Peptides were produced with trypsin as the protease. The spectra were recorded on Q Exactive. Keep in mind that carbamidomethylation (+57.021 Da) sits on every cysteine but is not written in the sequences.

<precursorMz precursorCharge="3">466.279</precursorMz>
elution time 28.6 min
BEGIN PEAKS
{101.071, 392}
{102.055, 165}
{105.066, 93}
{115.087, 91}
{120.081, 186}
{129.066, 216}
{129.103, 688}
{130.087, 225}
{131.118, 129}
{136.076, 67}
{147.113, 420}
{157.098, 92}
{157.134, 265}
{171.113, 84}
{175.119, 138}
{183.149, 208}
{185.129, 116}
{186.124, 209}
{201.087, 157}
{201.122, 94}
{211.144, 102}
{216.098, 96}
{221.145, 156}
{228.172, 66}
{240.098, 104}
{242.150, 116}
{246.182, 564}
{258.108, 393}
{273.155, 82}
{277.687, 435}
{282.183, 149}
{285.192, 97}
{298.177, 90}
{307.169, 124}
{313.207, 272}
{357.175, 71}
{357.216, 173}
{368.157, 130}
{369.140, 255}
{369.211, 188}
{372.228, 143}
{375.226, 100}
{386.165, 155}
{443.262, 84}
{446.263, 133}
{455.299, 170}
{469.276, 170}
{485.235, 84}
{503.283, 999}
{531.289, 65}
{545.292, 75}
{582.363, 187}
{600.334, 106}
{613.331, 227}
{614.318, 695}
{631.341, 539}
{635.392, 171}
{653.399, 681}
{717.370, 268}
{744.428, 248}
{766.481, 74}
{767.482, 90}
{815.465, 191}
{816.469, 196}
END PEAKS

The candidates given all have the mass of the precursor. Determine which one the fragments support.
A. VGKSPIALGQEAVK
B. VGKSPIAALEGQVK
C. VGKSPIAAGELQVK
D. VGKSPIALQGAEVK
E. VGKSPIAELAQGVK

D (VGKSPIALQGAEVK).

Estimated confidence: 99%
Peak labels:
imm Q 101.071
imm E 102.055
internal GA 129.066
a2 129.103
y1-NH3 130.087
y1 147.113
b2 157.098
internal IA-CO 157.134
internal PI-CO 183.149
internal IA 185.129
internal GK 186.124
internal AE 201.087
internal PI 211.144
y2-H2O 228.172
internal GAE-H2O 240.098
internal LQ 242.150
y2 246.182
internal GAE 258.108
internal GKS 273.155
internal PIA 282.183
b3 285.192
internal SPI 298.177
y6-H2O²⁺ 307.169
internal GAEV 357.175
y3-H2O 357.216
internal SPIA 369.211
b4 372.228
y3 375.226
internal QGAE 386.165
y4 446.263
b5 469.276
y5 503.283
b6 582.363
y6-H2O 613.331
y6-NH3 614.318
y6 631.341
b7-H2O 635.392
b7 653.399
y7 744.428
b8 766.481
y8 815.465
y8 M+1 816.469